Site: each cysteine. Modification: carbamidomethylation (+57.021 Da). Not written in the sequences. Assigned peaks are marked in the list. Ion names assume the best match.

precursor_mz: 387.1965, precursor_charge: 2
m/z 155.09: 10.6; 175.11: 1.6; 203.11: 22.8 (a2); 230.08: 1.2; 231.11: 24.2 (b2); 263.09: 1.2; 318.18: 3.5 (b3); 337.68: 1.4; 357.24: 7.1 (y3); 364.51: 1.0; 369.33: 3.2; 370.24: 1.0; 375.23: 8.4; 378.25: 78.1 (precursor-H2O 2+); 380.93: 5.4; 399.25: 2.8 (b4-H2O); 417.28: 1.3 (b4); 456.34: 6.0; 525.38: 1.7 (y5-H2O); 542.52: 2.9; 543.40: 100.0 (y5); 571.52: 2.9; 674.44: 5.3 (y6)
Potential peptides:
- VMSVGDR[+10.0083], 99%
Mods: a heavy SILAC label on R7
Chemical formula: C24[13C]6H54N6[15N]4O11S
Monoisotopic mass: 772.3777 Da
Error: +1.0 ppm
Intensity explained: 84%
Backbone bonds with an ion: 4 of 6
Order not fixed by the main ion series: G5-R7

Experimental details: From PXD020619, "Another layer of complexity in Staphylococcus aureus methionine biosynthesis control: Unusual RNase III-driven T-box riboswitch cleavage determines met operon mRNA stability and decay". The origin of the sample is Staphylococcus aureus subsp. aureus str. Newman. The digesting enzyme was trypsin. These are CID spectra. The fragment scans are low resolution (about ±0.5 m/z).